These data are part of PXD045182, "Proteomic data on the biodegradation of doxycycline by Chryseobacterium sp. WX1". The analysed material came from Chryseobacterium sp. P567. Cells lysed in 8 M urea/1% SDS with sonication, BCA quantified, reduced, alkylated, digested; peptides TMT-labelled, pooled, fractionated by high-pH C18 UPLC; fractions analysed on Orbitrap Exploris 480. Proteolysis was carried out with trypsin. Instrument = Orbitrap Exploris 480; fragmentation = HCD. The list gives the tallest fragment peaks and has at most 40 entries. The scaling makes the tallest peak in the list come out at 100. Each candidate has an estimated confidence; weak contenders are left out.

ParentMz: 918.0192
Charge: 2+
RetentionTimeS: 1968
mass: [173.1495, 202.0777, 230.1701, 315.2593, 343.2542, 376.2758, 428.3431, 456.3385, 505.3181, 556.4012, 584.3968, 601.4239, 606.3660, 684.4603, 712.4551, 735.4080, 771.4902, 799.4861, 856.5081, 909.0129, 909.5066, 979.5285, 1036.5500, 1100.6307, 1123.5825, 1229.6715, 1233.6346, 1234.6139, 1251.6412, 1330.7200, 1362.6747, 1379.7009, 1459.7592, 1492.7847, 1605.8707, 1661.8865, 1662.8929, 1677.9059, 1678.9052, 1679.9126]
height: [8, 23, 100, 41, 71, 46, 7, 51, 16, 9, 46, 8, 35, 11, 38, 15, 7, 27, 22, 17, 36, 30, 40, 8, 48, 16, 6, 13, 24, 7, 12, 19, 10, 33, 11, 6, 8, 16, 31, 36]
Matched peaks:
m/z 376.2758: y1 +K[TMT6plex]
m/z 505.3181: y2 +E
m/z 606.3660: y3 +T
m/z 735.4080: y4 +E
m/z 979.5285: y6 +PF
m/z 1036.5500: y7 +G
m/z 1123.5825: y8 +S
m/z 1251.6412: y9 +Q
m/z 1379.7009: y10 +Q
m/z 1492.7847: y11 +L
m/z 343.2542: b1 +[TMT6plex]-I
m/z 456.3385: b2 +L
m/z 584.3968: b3 +Q
m/z 712.4551: b4 +Q
m/z 799.4861: b5 +S
m/z 856.5081: b6 +G
m/z 1100.6307: b8 +PF
m/z 1229.6715: b9 +E
m/z 1330.7200: b10 +T
m/z 1459.7592: b11 +E
m/z 1233.6346: y9-H2O
m/z 1234.6139: y9-NH3
m/z 1362.6747: y10-NH3
m/z 315.2593: a1
m/z 428.3431: a2
m/z 556.4012: a3
m/z 684.4603: a4
m/z 771.4902: a5
m/z 909.0129: precursor-H2O^2
m/z 909.5066: precursor-NH3^2
m/z 230.1701: cleaved tag
Best hit: [TMT6plex]-ILQQSGPFETEK[TMT6plex] (0.99)
Chemical formula: C77[13C]8H137N17[15N]2O25 | Calculated mass: 1834.0242 Da | Precursor mass error: -0.2 ppm | Cleavages seen: 10 of 11 | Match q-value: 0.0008 | Measured neutral mass: 1834.024 Da | Order taken from the database: P7-F8